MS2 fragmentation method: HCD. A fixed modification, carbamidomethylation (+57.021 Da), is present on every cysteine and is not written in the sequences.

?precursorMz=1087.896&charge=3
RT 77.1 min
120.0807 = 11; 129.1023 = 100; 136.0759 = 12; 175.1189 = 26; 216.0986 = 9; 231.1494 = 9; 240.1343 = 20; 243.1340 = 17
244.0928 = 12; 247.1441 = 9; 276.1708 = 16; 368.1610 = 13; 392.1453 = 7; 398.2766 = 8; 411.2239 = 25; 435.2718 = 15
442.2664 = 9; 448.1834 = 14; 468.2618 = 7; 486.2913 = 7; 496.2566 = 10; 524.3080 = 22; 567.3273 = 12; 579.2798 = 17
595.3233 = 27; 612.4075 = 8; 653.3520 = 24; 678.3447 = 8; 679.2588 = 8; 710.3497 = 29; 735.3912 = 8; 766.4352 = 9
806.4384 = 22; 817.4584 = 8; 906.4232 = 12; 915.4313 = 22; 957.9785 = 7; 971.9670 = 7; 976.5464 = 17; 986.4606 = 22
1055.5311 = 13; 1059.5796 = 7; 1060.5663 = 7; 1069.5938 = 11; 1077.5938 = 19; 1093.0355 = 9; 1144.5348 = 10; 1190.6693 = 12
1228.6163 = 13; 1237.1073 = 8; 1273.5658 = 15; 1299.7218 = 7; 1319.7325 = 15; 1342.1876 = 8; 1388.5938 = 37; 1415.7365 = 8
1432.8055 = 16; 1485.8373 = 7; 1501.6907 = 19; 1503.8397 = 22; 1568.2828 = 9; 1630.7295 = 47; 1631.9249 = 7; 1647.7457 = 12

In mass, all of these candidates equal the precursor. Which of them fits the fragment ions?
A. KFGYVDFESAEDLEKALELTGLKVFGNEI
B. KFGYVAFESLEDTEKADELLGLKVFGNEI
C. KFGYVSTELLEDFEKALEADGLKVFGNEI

A, KFGYVDFESAEDLEKALELTGLKVFGNEI. Matched fragment ions of the b and y series: 27 for A, 10 for B and 10 for C.

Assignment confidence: almost certain
Ions assigned: y5 = 579.2798; y6 = 678.3447; y7 = 806.4384; y9 = 976.5464; y10 = 1077.5938; y11 = 1190.6693; y12 = 1319.7325; y13 = 1432.8055; y14 = 1503.8397; y15 = 1631.9249; y19(2+) = 1059.5796; b2 = 276.1708; b4 = 496.2566; b5 = 595.3233; b6 = 710.3497; b8 = 986.4606; b10 = 1144.5348; b11 = 1273.5658; b12 = 1388.5938; b13 = 1501.6907; b14 = 1630.7295; b16(2+) = 915.4313; b17(2+) = 971.9670; b19(2+) = 1093.0355; b22(2+) = 1228.6163; b24(2+) = 1342.1876; b25(2+) = 1415.7365; y2-H2O = 243.1340; y10-NH3 = 1060.5663; y14-H2O = 1485.8373; b16-H2O(2+) = 906.4232; a4 = 468.2618; a5 = 567.3273; int(NE-CO) = 216.0986; int(NE) = 244.0928; int(VF) = 247.1441; int(FGY) = 368.1610; int(DFE) = 392.1453; int(GLKV) = 398.2766; int(LEKA) = 442.2664; int(FGNE) = 448.1834; immonium F = 120.0807; immonium Y = 136.0759